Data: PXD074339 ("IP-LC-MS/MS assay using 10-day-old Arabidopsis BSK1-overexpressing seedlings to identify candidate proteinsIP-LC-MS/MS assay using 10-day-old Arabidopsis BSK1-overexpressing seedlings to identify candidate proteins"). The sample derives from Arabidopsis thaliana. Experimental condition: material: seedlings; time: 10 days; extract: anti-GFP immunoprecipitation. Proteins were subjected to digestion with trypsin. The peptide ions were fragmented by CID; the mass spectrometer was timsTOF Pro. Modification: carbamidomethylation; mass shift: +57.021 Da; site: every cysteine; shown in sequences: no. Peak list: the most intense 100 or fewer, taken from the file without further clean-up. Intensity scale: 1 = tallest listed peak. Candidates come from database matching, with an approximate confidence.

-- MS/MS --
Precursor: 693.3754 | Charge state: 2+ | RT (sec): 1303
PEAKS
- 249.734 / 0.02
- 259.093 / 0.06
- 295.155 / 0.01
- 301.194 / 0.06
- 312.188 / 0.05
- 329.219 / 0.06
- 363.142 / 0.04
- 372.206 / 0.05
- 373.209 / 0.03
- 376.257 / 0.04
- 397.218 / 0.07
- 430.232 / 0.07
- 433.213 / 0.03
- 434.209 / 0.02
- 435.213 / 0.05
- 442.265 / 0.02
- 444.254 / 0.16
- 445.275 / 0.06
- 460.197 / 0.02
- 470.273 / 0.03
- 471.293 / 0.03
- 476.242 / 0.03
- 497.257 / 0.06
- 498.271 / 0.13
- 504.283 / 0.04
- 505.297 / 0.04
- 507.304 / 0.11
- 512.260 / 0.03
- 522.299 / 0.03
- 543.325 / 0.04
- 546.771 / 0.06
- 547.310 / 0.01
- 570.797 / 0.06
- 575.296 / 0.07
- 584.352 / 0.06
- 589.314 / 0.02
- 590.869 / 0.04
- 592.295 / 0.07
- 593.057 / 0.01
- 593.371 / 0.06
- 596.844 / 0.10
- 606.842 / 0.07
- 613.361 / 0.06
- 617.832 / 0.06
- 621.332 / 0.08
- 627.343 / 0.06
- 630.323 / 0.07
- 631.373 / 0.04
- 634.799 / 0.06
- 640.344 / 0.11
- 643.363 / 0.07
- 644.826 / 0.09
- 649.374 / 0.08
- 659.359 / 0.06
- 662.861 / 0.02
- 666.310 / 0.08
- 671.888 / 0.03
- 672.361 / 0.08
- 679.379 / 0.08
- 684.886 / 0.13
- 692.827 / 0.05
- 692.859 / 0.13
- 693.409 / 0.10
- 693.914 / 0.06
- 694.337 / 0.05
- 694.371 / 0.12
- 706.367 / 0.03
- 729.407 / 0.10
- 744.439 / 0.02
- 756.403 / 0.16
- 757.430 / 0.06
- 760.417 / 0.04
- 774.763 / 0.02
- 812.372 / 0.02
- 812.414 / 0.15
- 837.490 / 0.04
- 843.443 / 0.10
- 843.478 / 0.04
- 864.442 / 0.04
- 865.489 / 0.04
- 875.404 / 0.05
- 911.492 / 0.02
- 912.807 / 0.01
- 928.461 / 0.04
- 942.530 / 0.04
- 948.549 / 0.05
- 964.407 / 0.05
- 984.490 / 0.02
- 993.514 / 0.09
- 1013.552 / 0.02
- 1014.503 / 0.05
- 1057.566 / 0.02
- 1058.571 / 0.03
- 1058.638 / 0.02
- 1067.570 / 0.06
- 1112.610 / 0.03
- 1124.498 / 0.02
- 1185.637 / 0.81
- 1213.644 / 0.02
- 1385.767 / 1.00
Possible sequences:
1. TVKDVSPHEFVK (firm, 99%)
Modifications: none
Chemical formula: C63H100N16O19
Mass error: +0.9 ppm
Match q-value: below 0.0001
Source protein: Small ribosomal subunit protein eS19x (RPS19C, Q9FNP8)
Position in protein: 6-17
Protein's organism: Arabidopsis thaliana
Peak labels: b3-NH3 312.188, b3 329.219, int(KDVS) 430.232, b4 444.254, b9^2 497.257, y4-H2O 504.283, y4 522.299, b5 543.325, b10^2 570.797, y5 659.359, y6 756.403, y7 843.443, b8 864.442, y8 942.530, b9 993.514, y10 1185.637